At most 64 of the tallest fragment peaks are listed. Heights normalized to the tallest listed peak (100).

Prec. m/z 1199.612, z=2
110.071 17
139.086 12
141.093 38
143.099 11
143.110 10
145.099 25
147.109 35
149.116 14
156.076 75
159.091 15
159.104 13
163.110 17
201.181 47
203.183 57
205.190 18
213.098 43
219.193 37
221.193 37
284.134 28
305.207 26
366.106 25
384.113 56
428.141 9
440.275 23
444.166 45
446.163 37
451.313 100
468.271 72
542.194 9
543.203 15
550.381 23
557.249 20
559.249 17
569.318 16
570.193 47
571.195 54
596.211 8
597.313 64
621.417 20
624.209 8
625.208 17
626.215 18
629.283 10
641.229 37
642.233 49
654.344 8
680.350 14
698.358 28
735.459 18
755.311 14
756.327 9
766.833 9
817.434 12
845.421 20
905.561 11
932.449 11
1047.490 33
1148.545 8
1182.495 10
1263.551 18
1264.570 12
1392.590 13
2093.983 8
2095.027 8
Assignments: {"y1": 451.313, "y2": 550.381, "y3": 621.417, "y4": 735.459, "y6": 905.561, "b1": 468.271, "b2": 597.313, "b3": 698.358, "b4": 845.421, "b5": 932.449, "b6": 1047.490, "b8": 1263.551, "b9": 1392.590, "b3-H2O": 680.350, "a1": 440.275, "a2": 569.318, "a4": 817.434, "whole tag": 305.207}
Assignment: [iTRAQ8plex]-YETFSDTDETGLNAVK[iTRAQ8plex] 99%
Elemental formula: C91[13C]14H164N24[15N]2O37
Monoisotopic mass: 2397.2161 Da
Matched intensity: 32%
From protein: Vitelline membrane outer layer 1-like protein (C7M84_007384, A0A3R7PJR9)
Location: 62-77

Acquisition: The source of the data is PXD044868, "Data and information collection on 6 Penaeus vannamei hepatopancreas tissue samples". The sample under study is from Penaeus vannamei. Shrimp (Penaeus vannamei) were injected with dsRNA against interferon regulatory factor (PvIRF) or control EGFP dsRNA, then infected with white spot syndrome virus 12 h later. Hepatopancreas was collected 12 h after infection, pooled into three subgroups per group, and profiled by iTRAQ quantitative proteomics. Experimental condition: material: hepatopancreas; treatment: white spot syndrome virus infection; time: 12 h post infection. The protein sample was treated with trypsin for digestion. Which instrument? Q Exactive HF.